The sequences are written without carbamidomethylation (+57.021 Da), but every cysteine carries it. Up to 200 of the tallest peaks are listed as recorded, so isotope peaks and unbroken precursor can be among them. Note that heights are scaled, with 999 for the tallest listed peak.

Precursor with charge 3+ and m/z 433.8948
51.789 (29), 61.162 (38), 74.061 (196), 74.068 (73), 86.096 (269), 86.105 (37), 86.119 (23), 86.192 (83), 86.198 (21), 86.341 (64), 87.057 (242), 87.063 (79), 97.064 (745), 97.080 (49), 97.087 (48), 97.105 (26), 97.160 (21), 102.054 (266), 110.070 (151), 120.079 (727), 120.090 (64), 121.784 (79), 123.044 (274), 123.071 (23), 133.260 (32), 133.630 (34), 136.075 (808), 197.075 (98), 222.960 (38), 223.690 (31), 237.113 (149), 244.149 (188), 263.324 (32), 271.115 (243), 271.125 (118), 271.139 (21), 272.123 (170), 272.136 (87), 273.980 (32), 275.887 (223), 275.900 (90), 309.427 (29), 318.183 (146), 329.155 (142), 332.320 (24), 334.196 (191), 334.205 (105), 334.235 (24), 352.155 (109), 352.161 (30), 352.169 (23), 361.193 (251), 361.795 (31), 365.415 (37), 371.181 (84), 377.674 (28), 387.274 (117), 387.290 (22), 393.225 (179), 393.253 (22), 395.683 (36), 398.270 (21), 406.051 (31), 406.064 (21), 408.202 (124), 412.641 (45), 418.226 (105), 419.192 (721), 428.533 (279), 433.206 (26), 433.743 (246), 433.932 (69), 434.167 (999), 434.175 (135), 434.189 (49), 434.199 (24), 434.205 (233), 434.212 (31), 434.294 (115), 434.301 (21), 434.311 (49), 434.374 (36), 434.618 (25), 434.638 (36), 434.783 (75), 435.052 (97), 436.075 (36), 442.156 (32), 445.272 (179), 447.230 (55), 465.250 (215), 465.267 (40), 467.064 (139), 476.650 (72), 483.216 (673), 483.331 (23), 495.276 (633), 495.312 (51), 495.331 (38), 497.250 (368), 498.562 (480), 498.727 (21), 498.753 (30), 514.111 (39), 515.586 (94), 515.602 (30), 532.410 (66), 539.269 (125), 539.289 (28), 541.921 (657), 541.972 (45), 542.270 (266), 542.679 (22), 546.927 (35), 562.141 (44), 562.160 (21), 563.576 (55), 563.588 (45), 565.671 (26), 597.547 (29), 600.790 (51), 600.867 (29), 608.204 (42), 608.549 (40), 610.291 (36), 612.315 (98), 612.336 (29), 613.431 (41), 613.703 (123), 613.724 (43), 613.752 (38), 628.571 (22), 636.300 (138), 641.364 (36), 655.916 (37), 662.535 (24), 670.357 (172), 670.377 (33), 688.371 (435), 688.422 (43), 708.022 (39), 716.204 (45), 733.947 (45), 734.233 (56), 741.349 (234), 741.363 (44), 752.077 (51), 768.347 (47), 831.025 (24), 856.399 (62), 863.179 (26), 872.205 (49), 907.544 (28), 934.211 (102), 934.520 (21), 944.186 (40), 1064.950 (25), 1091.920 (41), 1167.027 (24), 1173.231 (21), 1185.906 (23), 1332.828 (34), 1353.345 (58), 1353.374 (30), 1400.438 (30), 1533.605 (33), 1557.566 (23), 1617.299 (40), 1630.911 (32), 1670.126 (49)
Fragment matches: y1^2 +K at 74.061 | y4 +LAN at 445.272 | y6 +EN at 688.371 | y7^2 +F at 418.226 | b3 +(+26)-HST at 352.155 | b4 +I at 465.250 | b5 +F at 612.315 | b6 +E at 741.363 | b6^2 at 371.181 | y6-H2O at 670.357 | b4-H2O at 447.230 | b7-H2O^2 at 419.192 | L/I immonium at 86.096 | N immonium at 87.057 | E immonium at 102.054 | H immonium at 110.070 | F immonium at 120.079
Sequence: (+26)-HSTIFENLANK
Confidence: 60%

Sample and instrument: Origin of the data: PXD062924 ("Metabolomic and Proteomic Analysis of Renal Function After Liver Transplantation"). The sample is from Homo sapiens. Enzyme: trypsin. Fragmentation was done with CID.